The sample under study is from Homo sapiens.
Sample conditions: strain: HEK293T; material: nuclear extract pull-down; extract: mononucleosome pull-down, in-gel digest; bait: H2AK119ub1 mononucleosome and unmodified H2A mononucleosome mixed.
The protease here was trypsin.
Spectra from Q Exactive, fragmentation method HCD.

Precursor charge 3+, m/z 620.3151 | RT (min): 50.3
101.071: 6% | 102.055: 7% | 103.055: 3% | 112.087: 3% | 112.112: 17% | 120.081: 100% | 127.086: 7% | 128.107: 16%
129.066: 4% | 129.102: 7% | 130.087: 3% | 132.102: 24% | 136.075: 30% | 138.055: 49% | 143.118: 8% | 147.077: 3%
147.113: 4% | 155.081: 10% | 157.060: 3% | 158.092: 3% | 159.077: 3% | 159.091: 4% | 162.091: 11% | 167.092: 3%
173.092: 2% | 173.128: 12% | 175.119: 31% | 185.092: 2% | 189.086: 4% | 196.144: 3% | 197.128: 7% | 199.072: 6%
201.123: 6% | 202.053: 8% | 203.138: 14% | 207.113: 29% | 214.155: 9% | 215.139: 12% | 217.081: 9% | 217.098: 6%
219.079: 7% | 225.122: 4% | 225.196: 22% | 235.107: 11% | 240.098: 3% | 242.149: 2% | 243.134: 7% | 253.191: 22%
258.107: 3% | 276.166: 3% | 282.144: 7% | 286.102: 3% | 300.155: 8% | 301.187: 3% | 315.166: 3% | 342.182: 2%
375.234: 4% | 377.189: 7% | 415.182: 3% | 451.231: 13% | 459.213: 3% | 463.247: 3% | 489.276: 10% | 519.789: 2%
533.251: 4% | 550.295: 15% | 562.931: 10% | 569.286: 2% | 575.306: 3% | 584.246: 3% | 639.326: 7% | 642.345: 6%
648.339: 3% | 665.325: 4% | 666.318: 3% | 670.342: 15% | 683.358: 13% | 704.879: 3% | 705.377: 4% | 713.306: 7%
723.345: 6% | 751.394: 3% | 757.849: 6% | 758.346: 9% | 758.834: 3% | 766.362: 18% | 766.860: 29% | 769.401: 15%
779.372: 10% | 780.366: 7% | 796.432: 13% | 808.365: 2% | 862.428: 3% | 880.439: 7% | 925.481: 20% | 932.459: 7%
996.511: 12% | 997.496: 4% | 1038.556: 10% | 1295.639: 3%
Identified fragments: 175.119 y1 | 375.234 y3 | 489.276 y4 | 683.358 y5 | 342.182 y5²⁺ | 796.432 y6 | 925.481 y7 | 463.247 y7²⁺ | 519.789 y8²⁺ | 648.339 y10²⁺ | 704.879 y11²⁺ | 769.401 y12²⁺ | 235.107 b2 | 158.092 y1-NH3 | 575.306 y9-NH3²⁺ | 639.326 y10-H2O²⁺ | 217.098 b2-H2O | 207.113 a2 | 315.166 int. NSI | 550.295 int. IELH[Carbamidomethyl] | 101.071 immonium Q | 102.055 immonium E | 112.087 immonium R-NH3 | 120.081 immonium F | 705.377 y11²⁺ 13C
Shortlist:
1. FSSELEQIELH[Carbamidomethyl]NSIR, fairly confident
Molecular formula: C80H127N23O28
Monoisotopic mass: 1857.9221 Da
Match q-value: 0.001
From protein: Translation machinery-associated protein 16 (TMA16, Q96EY4)
Position in protein: 85-99
Species: Homo sapiens
Stretches of unproven order: F1-S2, E6-Q7, S13-I14